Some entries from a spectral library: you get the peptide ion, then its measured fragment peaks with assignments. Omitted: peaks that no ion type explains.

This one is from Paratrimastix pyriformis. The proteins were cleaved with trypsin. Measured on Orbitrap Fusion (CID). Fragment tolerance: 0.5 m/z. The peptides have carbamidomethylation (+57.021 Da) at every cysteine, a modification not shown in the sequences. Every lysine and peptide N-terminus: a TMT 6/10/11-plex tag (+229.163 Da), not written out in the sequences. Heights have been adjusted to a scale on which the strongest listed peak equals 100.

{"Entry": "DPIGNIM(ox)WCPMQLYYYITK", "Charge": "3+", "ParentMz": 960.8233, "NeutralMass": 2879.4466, "ms2": [[376.3, 39, "y1"], [477.3, 29, "y2"], [494.0, 16, "b7 2+"], [590.5, 40, "y3"], [753.4, 65, "y4"], [839.4, 19, "b6"], [845.3, 20, "b12 2+"], [901.8, 100, "b13 2+"], [916.4, 14, "y5"], [983.2, 98, "b14 2+"], [1064.8, 45, "b15 2+"], [1079.7, 32, "y6"], [1172.5, 21, "b8"], [1202.5, 24, "b17 2+"], [1332.8, 62, "b9"], [1333.6, 42, "b9 M+1"]]}
Posterior probability: 85%
Other possibilities: DPIGNIMWCPM(ox)QLYYYITK (15%)

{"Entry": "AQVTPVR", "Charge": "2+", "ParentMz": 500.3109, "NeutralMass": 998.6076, "ms2": [[158.2, 6, "y1-NH3"], [175.2, 46, "y1"], [273.3, 13, "a1"], [301.3, 18, "b1"], [371.3, 14, "y3"], [401.4, 5, "a2"], [429.3, 30, "b2"], [472.4, 17, "y4"], [491.5, 48, "p-H2O 2+"], [528.3, 28, "b3"], [571.4, 15, "y5"], [611.3, 21, "b4-H2O"], [629.4, 100, "b4"], [630.5, 5, "b4 M+1"], [682.4, 7, "y6-NH3"], [699.3, 27, "y6"], [708.4, 4, "b5-H2O"], [726.4, 6, "b5"], [797.5, 16, "a6"], [825.5, 82, "b6"], [826.4, 6, "b6 M+1"]]}
Posterior probability: 99%

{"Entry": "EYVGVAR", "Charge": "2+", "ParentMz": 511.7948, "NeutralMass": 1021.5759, "ms2": [[158.1, 15, "y1-NH3"], [175.1, 42, "y1"], [331.2, 15, "a1"], [345.2, 9, "y3"], [359.3, 47, "b1"], [385.2, 10, "y4-NH3"], [402.3, 20, "y4"], [501.3, 20, "y5"], [502.7, 61, "p-H2O 2+"], [504.5, 17, "b2-H2O"], [522.4, 21, "b2"], [593.3, 8, "a3"], [621.2, 25, "b3"], [664.4, 58, "y6"], [678.3, 71, "b4"], [679.4, 10, "b4 M+1"], [777.3, 100, "b5"], [848.5, 78, "b6"]]}
Posterior probability: 99%

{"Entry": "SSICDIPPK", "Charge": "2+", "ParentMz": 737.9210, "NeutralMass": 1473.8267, "ms2": [[317.2, 2, "b1"], [376.3, 29, "y1 or a2"], [404.2, 5, "b2"], [473.3, 11, "y2"], [489.3, 3, "a3"], [517.3, 7, "b3"], [552.4, 4, "y3-H2O"], [570.4, 78, "y3"], [677.3, 4, "b4"], [683.5, 51, "y4"], [729.0, 12, "p-H2O 2+"], [774.4, 2, "b5-H2O"], [792.4, 100, "b5"], [798.6, 6, "y5"], [905.5, 60, "b6"], [958.6, 9, "y6"], [1002.5, 3, "b7"], [1071.7, 2, "y7"], [1158.8, 3, "y8"]]}
Posterior probability: 99%

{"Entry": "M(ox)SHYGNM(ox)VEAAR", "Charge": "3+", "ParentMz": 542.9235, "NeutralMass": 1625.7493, "ms2": [[301.2, 24, "b3 2+"], [411.2, 23, "b5 2+"], [468.2, 27, "b6 2+"], [513.7, 60, "y9 2+"], [537.2, 100, "p-H2O 3+"], [601.2, 62, "b3"], [863.3, 30, "y8"], [864.4, 14, "y8 M+1"]]}
Posterior probability: 99%